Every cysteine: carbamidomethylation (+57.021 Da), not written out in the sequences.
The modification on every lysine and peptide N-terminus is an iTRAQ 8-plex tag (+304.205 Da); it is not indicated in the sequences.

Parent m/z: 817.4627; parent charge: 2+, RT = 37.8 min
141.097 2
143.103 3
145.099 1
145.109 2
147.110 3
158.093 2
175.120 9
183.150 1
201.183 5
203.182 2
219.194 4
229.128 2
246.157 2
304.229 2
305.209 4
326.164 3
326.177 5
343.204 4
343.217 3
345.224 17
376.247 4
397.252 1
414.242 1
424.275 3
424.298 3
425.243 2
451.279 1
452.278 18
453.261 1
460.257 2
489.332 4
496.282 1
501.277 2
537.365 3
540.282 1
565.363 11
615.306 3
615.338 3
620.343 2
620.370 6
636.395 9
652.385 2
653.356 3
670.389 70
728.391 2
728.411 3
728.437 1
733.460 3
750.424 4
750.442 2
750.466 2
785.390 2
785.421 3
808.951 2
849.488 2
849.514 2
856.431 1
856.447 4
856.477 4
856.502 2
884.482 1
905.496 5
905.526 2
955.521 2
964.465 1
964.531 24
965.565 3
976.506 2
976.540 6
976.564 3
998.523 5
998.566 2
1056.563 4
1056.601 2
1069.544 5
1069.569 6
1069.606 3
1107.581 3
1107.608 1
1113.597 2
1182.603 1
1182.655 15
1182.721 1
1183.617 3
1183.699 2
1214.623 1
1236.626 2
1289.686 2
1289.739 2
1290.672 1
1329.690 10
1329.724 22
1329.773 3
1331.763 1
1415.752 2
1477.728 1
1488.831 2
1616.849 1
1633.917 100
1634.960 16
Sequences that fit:
- FLANVDPIDVAR, probability 0.99
Formula: C67[13C]7H120N19[15N]O21
Order taken from the database: P7-I8
Annotated peaks: y1-NH3 158.09 | y1 175.12 | y2-NH3 229.13 | y2 246.16 | y3 345.22 | b1 452.28 | y4 460.26 | a2 537.37 | b2 565.36 | b3 636.40 | y6-H2O 652.39 | y6-NH3 653.36 | y6 670.39 | b4 750.44 | y7 785.42 | precursor-NH3^2 808.95 | b5 849.51 | y8 884.48 | b6 964.53 | y9 998.52 | y10 1069.57 | y11 1182.66 | b9 1289.69 | precursor 1633.92
Looks chimeric with: AIMIGDAMETGTVQINSAPAR, charge 3, m/z 817.43; its peaks: b2 489.33 | y5 501.28 | b3 620.37 | b4 733.46 | b7 976.54 | b8 1107.58 | y11 1113.60 | b9 1236.63

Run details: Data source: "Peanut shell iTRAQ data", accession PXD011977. Organism(s): Arachis hypogaea. Sample conditions: run type: fraction series; material: shell; extract: high-pH reversed-phase peptide fraction; itraq channels: mixed treatment conditions. enzyme=trypsin. The experiment used TripleTOF 5600 as its mass spectrometer.